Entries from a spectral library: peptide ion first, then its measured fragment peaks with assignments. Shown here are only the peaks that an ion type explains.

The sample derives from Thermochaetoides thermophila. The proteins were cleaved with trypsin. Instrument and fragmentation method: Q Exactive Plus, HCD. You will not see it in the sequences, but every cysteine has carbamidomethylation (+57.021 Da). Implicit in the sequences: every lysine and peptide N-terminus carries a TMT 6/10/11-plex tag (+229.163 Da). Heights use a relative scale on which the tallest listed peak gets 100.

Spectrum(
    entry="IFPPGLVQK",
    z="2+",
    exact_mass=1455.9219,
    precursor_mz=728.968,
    peaks=[
    (120.081, 12, "imm F"),
    (230.170, 70, "tag ion"),
    (315.258, 33, "a(1)"),
    (343.253, 65, "b(1)"),
    (376.275, 27, "y(1)"),
    (435.783, 7, "y(6)++"),
    (462.327, 13, "a(2)"),
    (484.310, 40, "y(7)++"),
    (490.322, 80, "b(2)"),
    (504.333, 24, "y(2)"),
    (587.376, 5, "b(3)"),
    (603.403, 13, "y(3)"),
    (773.508, 11, "y(5)"),
    (854.534, 6, "b(6)"),
    (870.560, 44, "y(6)"),
    (967.612, 100, "y(7)"),
    (1114.681, 33, "y(8)")
]
)
Reliability: firm

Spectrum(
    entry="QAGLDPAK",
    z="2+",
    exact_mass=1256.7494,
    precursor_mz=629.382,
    peaks=[
    (230.169, 25, "tag ion"),
    (330.233, 8, "a(1)"),
    (358.227, 20, "b(1)"),
    (376.274, 15, "y(1)"),
    (401.270, 3, "a(2)"),
    (429.265, 9, "b(2)"),
    (447.310, 3, "y(2)"),
    (486.286, 7, "b(3)"),
    (544.364, 100, "y(3)"),
    (571.375, 3, "a(4)"),
    (599.371, 8, "b(4)"),
    (620.375, 4, "prec-H2O++"),
    (620.867, 9, "prec-NH3++"),
    (659.392, 9, "y(4)"),
    (697.369, 2, "b(5)-NH3"),
    (714.397, 88, "b(5)"),
    (772.477, 2, "y(5)"),
    (829.497, 9, "y(6)"),
    (882.485, 3, "b(7)"),
    (900.535, 16, "y(7)")
]
)
Reliability: firm